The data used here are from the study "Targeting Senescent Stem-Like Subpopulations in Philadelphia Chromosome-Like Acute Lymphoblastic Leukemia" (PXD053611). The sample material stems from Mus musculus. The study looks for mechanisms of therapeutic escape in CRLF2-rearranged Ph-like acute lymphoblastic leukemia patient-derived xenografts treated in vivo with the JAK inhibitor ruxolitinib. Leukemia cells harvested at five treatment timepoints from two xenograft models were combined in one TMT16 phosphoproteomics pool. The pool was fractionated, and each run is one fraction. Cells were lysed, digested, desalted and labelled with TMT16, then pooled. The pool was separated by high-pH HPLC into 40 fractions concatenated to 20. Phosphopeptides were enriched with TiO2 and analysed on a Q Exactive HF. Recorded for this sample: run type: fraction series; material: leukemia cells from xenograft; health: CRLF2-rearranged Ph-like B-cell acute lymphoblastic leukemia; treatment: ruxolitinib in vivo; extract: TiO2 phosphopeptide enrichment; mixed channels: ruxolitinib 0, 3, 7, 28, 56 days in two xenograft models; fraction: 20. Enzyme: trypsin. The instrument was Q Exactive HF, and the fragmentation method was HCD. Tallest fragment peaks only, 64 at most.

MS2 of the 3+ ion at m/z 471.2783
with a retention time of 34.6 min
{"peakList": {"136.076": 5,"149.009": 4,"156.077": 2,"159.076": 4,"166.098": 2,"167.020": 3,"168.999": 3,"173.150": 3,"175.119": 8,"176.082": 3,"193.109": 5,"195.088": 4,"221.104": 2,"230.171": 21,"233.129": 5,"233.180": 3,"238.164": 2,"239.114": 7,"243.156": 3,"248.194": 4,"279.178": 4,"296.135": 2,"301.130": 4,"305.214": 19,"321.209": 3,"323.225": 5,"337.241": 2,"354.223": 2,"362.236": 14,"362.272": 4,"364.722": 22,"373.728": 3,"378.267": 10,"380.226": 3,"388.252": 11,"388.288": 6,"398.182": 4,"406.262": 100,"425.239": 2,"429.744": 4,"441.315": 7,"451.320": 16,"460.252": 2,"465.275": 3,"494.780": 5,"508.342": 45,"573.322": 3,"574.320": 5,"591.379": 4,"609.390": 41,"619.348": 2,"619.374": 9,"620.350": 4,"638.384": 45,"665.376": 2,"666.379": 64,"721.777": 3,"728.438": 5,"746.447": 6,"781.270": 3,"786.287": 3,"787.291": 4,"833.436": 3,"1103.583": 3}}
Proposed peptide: (+304.21)-TPYHTGK(+304.21)
Reliability: 0.98
Lower-ranked matches: none close
PTMs: a TMTpro tag on the N-terminus and a TMTpro tag on K7
Molecular formula: C52[13C]14H104N12[15N]4O17
Monoisotopic mass: 1410.8116 Da
Explained intensity: 69%
Neutral mass: 1410.813 Da
Explained peaks:
ion	m/z
immonium Y	136.076
int(TG)	159.076
int(HT-H2O)	221.104
int(HT)	239.114
int(HTG)	296.135
int(YH)	301.130
whole tag	305.214
y4-H2O++	364.722
y4++	373.728
a1	378.267
int(PYH)	398.182
b1	406.262
y1	451.320
precursor-H2O+++	465.275
y6-H2O++	494.780
y2	508.342
y3-H2O	591.379
y3	609.390
a3	638.384
b3	666.379
y4-H2O	728.438
y4	746.447